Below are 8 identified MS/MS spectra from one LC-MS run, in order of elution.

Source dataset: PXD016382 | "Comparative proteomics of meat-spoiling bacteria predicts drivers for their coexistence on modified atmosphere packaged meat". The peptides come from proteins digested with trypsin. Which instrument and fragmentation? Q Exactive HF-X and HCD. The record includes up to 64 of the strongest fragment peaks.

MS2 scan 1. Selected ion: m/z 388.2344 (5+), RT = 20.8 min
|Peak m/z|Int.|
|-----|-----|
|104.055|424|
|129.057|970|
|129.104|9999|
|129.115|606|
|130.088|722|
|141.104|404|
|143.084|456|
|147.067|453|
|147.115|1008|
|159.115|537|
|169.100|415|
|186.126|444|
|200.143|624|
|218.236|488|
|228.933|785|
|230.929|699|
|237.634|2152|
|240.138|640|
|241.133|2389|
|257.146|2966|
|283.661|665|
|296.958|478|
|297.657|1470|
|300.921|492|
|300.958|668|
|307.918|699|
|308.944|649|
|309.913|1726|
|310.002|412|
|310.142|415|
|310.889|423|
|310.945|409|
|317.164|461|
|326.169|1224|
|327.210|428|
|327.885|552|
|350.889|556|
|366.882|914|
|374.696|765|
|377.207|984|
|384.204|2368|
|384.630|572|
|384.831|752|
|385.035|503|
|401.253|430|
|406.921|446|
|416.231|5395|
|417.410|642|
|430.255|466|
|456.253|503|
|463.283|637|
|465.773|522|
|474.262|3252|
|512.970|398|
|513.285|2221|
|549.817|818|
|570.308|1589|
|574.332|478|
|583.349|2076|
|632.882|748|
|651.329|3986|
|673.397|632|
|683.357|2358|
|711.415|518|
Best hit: SGKKPAAAKPAASVAKPTEK
Assignment confidence: 0.99
Marked peaks: y1-H2O (129.104) | y1-NH3 (130.088) | y1 (147.115) | y4(2+) (237.634) | int PAA (240.138) | y11(3+) (366.882) | y3 (377.207) | prec-H2O(5+) (384.630) | prec-NH3(5+) (384.831) | prec-NH3(5+) M+1 (385.035) | b4 (401.253) | y8(2+) (430.255) | y4-H2O (456.253) | y9(2+) (465.773) | y4 (474.262) | y16(3+) (512.970) | y11(2+) (549.817) | b13(2+) (583.349) | b14(2+) (632.882) | y6 (673.397) | b8 (711.415)

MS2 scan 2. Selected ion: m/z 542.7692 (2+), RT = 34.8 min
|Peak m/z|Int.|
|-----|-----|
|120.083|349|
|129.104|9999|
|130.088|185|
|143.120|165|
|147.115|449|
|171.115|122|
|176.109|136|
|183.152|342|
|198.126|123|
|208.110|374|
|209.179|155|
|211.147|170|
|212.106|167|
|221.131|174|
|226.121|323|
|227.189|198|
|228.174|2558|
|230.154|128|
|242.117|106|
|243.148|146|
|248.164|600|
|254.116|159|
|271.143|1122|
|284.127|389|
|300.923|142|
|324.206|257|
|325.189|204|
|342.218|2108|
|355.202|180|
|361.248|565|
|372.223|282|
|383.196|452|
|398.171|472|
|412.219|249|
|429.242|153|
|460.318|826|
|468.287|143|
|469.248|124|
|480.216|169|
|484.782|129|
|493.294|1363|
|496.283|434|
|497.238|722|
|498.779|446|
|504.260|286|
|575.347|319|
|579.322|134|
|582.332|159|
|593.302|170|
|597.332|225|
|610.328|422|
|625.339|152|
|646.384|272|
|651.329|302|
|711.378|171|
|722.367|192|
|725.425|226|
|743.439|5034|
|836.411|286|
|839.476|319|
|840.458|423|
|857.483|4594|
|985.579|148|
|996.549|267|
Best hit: FTNAFGSNAR
Assignment confidence: 0.90
Marked peaks: imm F (120.083) | a2 (221.131) | y5 (504.260) | y6 (651.329) | y7 (722.367) | y8 (836.411)

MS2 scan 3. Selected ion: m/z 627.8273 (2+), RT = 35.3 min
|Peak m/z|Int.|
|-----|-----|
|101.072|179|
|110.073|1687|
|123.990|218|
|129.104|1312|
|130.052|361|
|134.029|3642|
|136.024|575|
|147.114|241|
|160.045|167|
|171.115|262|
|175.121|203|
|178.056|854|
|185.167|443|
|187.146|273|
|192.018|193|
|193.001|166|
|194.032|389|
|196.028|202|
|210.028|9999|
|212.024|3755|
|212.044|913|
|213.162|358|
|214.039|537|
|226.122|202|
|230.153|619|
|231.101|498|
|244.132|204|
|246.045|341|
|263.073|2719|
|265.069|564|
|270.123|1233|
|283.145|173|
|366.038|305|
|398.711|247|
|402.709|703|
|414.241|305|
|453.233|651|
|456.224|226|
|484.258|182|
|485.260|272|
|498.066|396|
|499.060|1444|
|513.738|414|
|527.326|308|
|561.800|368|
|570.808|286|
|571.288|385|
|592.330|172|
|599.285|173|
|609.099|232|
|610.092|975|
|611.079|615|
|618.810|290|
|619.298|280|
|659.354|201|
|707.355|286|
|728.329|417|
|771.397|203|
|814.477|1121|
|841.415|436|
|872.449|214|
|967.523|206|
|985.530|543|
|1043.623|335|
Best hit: LGDKLEDTIHN
Assignment confidence: 0.99
Marked peaks: imm H (110.073) | b2 (171.115) | y2 (270.123) | b4 (414.241) | y4 (484.258) | y8(2+) (485.260) | b5 (527.326) | b10(2+) (561.800) | y10(2+) (571.288) | y5 (599.285) | y6 (728.329) | b7 (771.397) | y7 (841.415) | b8 (872.449) | b9-H2O (967.523) | b9 (985.530)

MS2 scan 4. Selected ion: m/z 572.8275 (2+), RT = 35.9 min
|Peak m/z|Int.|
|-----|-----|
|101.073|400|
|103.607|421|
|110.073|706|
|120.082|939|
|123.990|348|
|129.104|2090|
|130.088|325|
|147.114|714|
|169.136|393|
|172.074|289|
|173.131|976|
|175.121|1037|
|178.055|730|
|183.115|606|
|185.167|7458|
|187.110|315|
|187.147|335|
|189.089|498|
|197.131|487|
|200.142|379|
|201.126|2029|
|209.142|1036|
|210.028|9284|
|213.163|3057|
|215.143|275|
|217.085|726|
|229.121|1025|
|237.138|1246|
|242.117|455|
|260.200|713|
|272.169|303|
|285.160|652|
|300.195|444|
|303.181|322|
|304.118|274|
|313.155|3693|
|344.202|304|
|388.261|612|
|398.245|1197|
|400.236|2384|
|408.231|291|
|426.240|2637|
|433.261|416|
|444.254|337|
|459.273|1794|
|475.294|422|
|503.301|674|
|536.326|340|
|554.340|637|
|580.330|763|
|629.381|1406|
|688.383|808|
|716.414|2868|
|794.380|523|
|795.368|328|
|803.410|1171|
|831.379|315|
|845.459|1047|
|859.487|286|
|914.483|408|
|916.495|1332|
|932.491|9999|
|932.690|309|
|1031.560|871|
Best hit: IVSESGIGAGVR
Assignment confidence: 0.99
Marked peaks: y1 (175.121) | a2 (185.167) | b2 (213.163) | int GAGV (285.160) | b3 (300.195) | int SES (304.118) | y5 (459.273) | y7 (629.381) | y8 (716.414) | y9 (845.459) | y10-H2O (914.483) | y10 (932.491) | y11 (1031.560)
Likely co-fragmented peptide: EVLDNASLQR [z=2] - b2 (229.121) | y2 (303.181) | y4 (503.301) | y6 (688.383) | y7 (803.410) | y8 (916.495)

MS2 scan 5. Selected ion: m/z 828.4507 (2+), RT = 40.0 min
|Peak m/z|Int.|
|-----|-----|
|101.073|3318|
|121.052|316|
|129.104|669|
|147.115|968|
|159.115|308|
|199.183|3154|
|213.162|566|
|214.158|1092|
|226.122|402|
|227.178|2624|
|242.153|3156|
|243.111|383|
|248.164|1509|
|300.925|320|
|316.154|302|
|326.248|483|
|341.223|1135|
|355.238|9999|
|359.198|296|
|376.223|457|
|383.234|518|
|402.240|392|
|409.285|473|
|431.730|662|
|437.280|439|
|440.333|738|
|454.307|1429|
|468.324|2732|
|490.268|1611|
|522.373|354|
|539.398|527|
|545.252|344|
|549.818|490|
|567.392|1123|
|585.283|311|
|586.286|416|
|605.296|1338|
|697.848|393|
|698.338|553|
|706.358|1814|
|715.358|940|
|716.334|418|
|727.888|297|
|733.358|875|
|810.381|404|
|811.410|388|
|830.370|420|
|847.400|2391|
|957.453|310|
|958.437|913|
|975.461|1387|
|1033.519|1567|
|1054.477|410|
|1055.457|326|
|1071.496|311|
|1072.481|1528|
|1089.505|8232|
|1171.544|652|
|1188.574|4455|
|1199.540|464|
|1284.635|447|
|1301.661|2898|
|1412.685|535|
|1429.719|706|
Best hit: ILQLVNQNQDNQTK
Assignment confidence: 0.99
Marked peaks: imm Q (101.073) | y1-H2O (129.104) | y1 (147.115) | a2 (199.183) | int LV (213.162) | int LQ-CO (214.158) | b2 (227.178) | int LQ (242.153) | int NQ (243.111) | y2 (248.164) | int QLV (341.223) | b3 (355.238) | y3-NH3 (359.198) | y3 (376.223) | int LQLV (454.307) | b4 (468.324) | y4 (490.268) | a5 (539.398) | y9(2+) (545.252) | b5 (567.392) | y5 (605.296) | y12-H2O(2+) (706.358) | y12(2+) (715.358) | y6-NH3 (716.334) | y6 (733.358) | y7-NH3 (830.370) | y7 (847.400) | y8-H2O (957.453) | y8-NH3 (958.437) | y8 (975.461) | y9-H2O (1071.496) | y9-NH3 (1072.481) | y9 (1089.505) | y10-NH3 (1171.544) | y10 (1188.574) | y11-NH3 (1284.635) | y11 (1301.661) | y12-NH3 (1412.685) | y12 (1429.719)

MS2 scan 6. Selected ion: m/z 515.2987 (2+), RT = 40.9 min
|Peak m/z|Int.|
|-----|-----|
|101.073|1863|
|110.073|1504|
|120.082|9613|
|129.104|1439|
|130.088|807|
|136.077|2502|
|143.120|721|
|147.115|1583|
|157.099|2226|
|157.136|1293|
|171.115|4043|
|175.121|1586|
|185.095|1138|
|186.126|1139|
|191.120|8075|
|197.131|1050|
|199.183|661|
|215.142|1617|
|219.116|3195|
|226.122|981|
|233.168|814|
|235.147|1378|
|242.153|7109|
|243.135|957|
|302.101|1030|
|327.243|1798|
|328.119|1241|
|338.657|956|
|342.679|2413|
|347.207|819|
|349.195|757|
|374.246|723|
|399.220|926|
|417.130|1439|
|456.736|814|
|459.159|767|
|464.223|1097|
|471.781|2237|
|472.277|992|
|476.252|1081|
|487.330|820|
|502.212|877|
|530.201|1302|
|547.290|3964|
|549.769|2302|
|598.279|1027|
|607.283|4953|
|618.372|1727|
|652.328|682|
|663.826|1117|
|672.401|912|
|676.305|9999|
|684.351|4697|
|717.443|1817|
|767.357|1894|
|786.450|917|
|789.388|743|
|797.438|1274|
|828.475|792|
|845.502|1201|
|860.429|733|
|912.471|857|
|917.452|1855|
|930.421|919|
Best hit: SPQVMIQVK
Assignment confidence: 0.90
Marked peaks: imm Q (101.073) | y1-H2O (129.104) | y1-NH3 (130.088) | y1 (147.115) | a2 (157.099) | b2 (185.095) | y3 (374.246) | y8(2+) (471.781) | y4 (487.330) | y5 (618.372) | y6 (717.443) | y7-NH3 (828.475) | y7 (845.502)
Likely co-fragmented peptide: LGAIPDDMAK [z=2] - b2 (171.115) | b3 (242.153) | y3 (349.195) | y4 (464.223) | y6 (676.305) | y7 (789.388) | y8 (860.429) | y9 (917.452)

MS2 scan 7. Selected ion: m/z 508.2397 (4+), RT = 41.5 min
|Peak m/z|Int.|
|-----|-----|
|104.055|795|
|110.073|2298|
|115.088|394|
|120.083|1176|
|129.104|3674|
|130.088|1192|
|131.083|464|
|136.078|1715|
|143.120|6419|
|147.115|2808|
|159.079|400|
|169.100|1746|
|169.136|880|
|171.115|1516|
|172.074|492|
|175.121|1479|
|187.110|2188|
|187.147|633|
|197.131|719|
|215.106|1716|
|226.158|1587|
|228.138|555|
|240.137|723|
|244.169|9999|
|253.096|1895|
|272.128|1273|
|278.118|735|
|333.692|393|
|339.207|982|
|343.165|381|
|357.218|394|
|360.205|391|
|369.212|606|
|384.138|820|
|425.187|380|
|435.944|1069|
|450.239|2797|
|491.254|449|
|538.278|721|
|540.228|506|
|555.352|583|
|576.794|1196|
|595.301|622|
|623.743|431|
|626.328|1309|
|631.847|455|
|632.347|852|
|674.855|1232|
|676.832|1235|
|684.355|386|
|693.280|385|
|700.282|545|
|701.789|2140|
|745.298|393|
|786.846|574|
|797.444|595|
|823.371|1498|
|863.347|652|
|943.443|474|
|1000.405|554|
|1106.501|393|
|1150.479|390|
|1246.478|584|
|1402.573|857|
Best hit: VDGIGVMDHYTTNMHDPK
Assignment confidence: 0.90
Marked peaks: imm M (104.055) | imm H (110.073) | y1-H2O (129.104) | y1-NH3 (130.088) | imm Y (136.078) | y1 (147.115) | a2 (187.110) | b2 (215.106) | y2-H2O (226.158) | int GIG (228.138) | y2 (244.169) | b3 (272.128) | int DGIG (343.165) | int MDH (384.138) | y14(2+) (823.371) | y8 (943.443) | y9 (1106.501)

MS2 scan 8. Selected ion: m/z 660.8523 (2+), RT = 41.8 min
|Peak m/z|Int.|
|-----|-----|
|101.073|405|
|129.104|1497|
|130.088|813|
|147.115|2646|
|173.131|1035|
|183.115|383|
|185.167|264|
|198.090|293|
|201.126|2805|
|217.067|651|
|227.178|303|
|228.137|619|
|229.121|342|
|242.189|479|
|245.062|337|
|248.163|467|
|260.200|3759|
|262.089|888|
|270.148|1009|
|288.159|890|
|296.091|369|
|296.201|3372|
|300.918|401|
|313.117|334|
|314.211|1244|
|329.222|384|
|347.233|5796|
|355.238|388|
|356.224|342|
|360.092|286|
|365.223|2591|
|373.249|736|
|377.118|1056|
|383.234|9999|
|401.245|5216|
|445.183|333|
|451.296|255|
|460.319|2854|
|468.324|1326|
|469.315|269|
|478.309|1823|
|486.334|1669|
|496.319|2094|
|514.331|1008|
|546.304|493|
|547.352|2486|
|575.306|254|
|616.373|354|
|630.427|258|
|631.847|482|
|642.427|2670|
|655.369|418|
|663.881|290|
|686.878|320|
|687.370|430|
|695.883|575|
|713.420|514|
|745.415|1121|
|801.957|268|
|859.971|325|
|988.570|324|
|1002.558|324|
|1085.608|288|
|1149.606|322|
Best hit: GAGM(ox)TTGLEVLQK
Assignment confidence: 0.90
Marked peaks: a2 (101.073) | y1-H2O (129.104) | y1-NH3 (130.088) | y1 (147.115) | y6-H2O(2+) (356.224) | y6(2+) (365.223) | y4-H2O (469.315) | y5 (616.373) | y9 (988.570)